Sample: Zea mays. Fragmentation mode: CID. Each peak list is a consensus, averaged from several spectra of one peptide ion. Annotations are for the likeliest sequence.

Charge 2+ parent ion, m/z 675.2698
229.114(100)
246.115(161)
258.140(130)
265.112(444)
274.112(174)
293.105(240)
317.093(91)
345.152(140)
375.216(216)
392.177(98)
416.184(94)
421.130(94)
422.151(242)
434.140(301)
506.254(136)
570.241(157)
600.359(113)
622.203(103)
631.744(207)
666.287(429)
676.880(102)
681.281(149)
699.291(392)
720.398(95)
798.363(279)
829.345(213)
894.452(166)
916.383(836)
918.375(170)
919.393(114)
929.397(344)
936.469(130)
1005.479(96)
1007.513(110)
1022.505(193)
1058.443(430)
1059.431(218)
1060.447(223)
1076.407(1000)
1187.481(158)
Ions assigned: y3 = 375.22, y4 = 506.25, y5 = 666.29, y6 = 829.35, y7 = 916.38, y8 = 1076.41, y9++ = 631.74, b2 = 274.11, b3 = 434.14, a2 = 246.12, EV internal = 229.11
Potential peptides: {"SWC[+57.0215]SYC[+57.0215]MEVK": "99%"}
Chemical formula: C57H84N14O18S3
Monoisotopic mass: 1348.5250 Da
Explained intensity: 42%
Order taken from the database: E8-K10